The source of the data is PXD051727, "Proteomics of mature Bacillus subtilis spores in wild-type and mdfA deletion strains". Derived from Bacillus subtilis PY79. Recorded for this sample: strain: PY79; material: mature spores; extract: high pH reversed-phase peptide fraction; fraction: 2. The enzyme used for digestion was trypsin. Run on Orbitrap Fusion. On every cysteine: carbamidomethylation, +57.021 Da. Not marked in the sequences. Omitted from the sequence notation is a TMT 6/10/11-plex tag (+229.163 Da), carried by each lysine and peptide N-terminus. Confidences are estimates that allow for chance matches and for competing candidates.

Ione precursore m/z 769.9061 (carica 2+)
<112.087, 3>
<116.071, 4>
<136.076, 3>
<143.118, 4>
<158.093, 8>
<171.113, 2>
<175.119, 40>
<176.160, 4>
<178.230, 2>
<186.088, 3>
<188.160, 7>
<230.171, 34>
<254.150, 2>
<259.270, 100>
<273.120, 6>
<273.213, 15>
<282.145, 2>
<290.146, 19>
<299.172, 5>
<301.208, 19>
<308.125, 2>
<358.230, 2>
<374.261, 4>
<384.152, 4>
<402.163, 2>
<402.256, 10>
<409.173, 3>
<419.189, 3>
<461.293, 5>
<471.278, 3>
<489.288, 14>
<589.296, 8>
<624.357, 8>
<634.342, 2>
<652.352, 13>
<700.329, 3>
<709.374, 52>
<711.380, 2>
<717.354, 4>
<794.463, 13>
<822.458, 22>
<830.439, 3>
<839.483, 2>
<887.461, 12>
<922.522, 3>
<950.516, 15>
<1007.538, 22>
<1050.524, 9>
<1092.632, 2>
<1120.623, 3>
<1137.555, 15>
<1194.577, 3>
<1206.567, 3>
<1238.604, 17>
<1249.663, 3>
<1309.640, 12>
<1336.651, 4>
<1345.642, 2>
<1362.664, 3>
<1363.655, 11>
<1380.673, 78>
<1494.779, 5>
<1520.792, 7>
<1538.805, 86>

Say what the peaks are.
1538.805 precursor
709.374 b5
175.119 y1
230.171 whole tag
1007.538 b8
822.458 b6
290.146 y2
301.208 b1
1238.604 y11
273.213 a1
1137.555 y10
950.516 b7
489.288 b3
794.463 a6
652.352 b4
887.461 y8
402.256 b2
1050.524 y9
624.357 a4
589.296 y5
158.093 y1-NH3
273.120 y2-NH3
299.172 internal GIQ
461.293 a3
143.118 internal GI-CO
374.261 a2
717.354 y6
700.329 y6-NH3
1120.623 b9
471.278 b3-H2O
136.076 Imm-Y
922.522 a7
112.087 Imm-R-NH3
830.439 y7
1249.663 b10
186.088 internal QG
409.173 internal TSYG
419.189 y3
402.163 y3-NH3
634.342 b4-H2O
1092.632 a9
171.113 internal GI
308.125 internal SYG

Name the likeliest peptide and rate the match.
  ATSYGIQGIEDR 99%

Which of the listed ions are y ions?
y1, y2, y3, y5, y6, y7, y8, y9, y10 and y11.